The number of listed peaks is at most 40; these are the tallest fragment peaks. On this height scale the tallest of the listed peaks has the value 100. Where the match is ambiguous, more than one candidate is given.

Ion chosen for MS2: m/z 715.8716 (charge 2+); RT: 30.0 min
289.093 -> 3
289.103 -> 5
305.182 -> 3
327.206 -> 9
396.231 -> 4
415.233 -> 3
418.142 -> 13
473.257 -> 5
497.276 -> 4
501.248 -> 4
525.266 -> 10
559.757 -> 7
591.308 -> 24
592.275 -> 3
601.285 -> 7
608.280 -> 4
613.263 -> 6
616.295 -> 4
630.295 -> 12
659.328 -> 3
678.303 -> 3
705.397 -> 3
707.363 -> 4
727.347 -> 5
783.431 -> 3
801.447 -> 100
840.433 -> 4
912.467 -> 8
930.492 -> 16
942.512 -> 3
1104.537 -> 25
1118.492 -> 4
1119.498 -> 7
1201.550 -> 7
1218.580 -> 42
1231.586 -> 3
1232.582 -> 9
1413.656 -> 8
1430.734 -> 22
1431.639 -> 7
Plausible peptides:
1) LVNC(pam)EPIGTQASK [0.99]
PTMs: propionamide on C4
Chemical formula: C60H103N17O21S
Theoretical neutral mass: 1429.7235 Da
Precursor error: +3.6 ppm
Explained intensity: 79%
Measured neutral mass: 1429.729 Da
Identified fragments: y3 305.18, b3 327.21, y4-H2O 415.23, NC(pam)E internal 418.14, a4 473.26, PIGTQ internal 497.28, b4 501.25, y6 591.31, y11-NH3²⁺ 601.29, b5-NH3 613.26, b5 630.30, y12²⁺ 659.33, precursor-NH3²⁺ 707.36, b6 727.35, y8-H2O 783.43, y8 801.45, b7 840.43, y9-H2O 912.47, y9 930.49, y10 1104.54, y11-NH3 1201.55, y11 1218.58, precursor 1430.73

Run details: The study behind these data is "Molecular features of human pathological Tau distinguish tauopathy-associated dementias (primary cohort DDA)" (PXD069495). The sample comes from Homo sapiens. Experimental condition: material: cerebral cortex; clinical group: Alzheimer disease; extract: sarkosyl-insoluble fraction. The digest was prepared with trypsin. MS used: timsTOF Pro.